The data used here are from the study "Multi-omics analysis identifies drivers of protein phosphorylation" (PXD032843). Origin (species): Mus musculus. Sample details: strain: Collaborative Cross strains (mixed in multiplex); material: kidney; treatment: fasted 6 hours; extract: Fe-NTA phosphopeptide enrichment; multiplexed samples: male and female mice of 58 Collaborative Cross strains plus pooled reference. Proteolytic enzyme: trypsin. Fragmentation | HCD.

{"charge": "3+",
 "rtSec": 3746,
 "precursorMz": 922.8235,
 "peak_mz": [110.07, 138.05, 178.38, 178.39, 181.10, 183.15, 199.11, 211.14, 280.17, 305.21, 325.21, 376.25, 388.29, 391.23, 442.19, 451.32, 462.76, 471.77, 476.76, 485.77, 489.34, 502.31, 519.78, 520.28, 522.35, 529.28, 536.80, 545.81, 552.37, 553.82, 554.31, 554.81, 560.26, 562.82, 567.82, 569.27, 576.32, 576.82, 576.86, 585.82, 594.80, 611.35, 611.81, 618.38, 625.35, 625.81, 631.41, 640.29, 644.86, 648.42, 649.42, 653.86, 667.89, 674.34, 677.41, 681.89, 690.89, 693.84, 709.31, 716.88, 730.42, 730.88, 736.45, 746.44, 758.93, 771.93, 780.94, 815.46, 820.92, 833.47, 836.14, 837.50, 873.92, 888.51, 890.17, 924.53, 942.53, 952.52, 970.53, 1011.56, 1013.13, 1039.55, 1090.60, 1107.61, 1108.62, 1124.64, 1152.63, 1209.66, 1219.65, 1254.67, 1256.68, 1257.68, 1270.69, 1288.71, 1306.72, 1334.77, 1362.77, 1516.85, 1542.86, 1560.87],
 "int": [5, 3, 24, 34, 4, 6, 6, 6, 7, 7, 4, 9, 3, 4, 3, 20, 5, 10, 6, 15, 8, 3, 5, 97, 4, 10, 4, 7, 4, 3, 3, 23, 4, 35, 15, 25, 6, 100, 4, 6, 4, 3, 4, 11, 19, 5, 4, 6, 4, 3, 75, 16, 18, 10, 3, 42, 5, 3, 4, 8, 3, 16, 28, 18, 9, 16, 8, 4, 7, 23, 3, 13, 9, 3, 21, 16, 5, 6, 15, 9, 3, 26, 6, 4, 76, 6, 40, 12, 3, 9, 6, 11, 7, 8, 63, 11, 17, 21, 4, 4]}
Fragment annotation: 451.32 is y1; 552.37 is y2; 649.42 is y3; 325.21 is y3^2+; 736.45 is y4; 837.50 is y5; 924.53 is y6; 1011.56 is y7; 1108.62 is y8; 554.81 is y8^2+; 1209.66 is y9; 1306.72 is y10; 653.86 is y10^2+; 1516.85 is y12; 758.93 is y12^2+; 376.25 is b1; 489.34 is b2; 618.38 is b3; 746.44 is b4; 833.47 is b5; 970.53 is b6; 485.77 is b6^2+; 569.27 is b7^2+; 625.81 is b8^2+; 674.34 is b9^2+; 730.88 is b10^2+; 631.41 is y3-H2O; 1090.60 is y8-H2O; 545.81 is y8-H2O^2+; 1288.71 is y10-H2O; 644.86 is y10-H2O^2+; 952.52 is b6-H2O; 476.76 is b6-H2O^2+; 1039.55 is b7-H3PO4; 520.28 is b7-H3PO4^2+; 560.26 is b7-H2O^2+; 1152.63 is b8-H3PO4; 576.82 is b8-H3PO4^2+; 625.35 is b9-H3PO4^2+; 1362.77 is b10-H3PO4; 681.89 is b10-H3PO4^2+; 730.42 is b11-H3PO4^2+; 1560.87 is b12-H3PO4; 780.94 is b12-H3PO4^2+; 820.92 is b12-H2O^2+; 942.53 is a6; 890.17 is parent-H3PO4^3+; 181.10 is internal PT-H2O; 183.15 is internal LP-CO; 199.11 is internal PT; 211.14 is internal LP; 110.07 is immonium H; 305.21 is intact tag
Peptide: (tmtpro)-ALEQSHS(ph)LPLPTPSSTSPTK(tmtpro) (98%)
Mods: a TMTpro tag on the N-terminus, phosphorylation on S7 and a TMTpro tag on K20; Theoretical neutral mass: 2765.4498 Da; Error: -0.4 ppm; Bond coverage: 19 of 19; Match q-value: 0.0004; Source protein: Guanine nucleotide exchange factor DBS (Mcf2l, Q64096); Observed mass: 2765.449 Da; Residues whose order the peaks leave open: none